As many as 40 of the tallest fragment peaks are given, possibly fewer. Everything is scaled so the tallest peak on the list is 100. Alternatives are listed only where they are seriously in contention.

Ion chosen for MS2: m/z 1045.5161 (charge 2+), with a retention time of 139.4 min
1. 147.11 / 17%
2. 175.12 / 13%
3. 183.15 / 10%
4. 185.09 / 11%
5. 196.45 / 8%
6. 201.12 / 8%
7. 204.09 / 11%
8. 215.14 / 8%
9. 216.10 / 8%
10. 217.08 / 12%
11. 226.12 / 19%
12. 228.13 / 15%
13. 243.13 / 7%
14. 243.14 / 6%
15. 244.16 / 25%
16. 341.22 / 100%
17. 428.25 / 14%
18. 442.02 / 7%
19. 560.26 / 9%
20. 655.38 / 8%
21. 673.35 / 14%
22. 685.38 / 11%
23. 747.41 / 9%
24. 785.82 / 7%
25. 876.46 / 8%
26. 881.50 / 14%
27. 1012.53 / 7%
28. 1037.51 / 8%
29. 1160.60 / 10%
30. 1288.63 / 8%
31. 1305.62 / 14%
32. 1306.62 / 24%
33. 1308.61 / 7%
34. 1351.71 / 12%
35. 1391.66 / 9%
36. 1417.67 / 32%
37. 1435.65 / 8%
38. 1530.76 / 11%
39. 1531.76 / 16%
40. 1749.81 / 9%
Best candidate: TDTNKIEEFLEDNLSPPK
Reliability: 99%
Molecular formula: C91H144N22O34 | Mass error: -1.9 ppm | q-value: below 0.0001 | Source protein: Chloride intracellular channel protein (CLIC1, A0A671WYM6) | Residues: 76-93 | Taxon: Sparus aurata | Precursor neutral mass: 2089.018 Da | Order not fixed by the main ion series: T1-D2, T3-K5, E8-F9, L10-D12, N13-L14
Assigned peaks:
1. 147.11 / 17% y1
2. 175.12 / 13% ?
3. 183.15 / 10% ?
4. 185.09 / 11% SP internal
5. 196.45 / 8% ?
6. 201.12 / 8% LS internal
7. 204.09 / 11% ?
8. 215.14 / 8% IE-CO internal
9. 216.10 / 8% TN internal
10. 217.08 / 12% b2
11. 226.12 / 19% ?
12. 228.13 / 15% NL internal
13. 243.13 / 7% IE internal
14. 243.14 / 6% NK internal
15. 244.16 / 25% y2
16. 341.22 / 100% y3
17. 428.25 / 14% y4
18. 442.02 / 7% ?
19. 560.26 / 9% b5
20. 655.38 / 8% y6
21. 673.35 / 14% b6
22. 685.38 / 11% ?
23. 747.41 / 9% ?
24. 785.82 / 7% ?
25. 876.46 / 8% ?
26. 881.50 / 14% ?
27. 1012.53 / 7% y9
28. 1037.51 / 8% ?
29. 1160.60 / 10% ?
30. 1288.63 / 8% y11
31. 1305.62 / 14% ?
32. 1306.62 / 24% ?
33. 1308.61 / 7% ?
34. 1351.71 / 12% ?
35. 1391.66 / 9% ?
36. 1417.67 / 32% y12
37. 1435.65 / 8% b12
38. 1530.76 / 11% y13
39. 1531.76 / 16% y13 M+1
40. 1749.81 / 9% b15

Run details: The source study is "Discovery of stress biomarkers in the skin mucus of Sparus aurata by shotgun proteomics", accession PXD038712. The sample derives from Sparus aurata. Sample details: material: skin mucus; treatment: hypoxia. The protease here was trypsin. Measured on Q Exactive.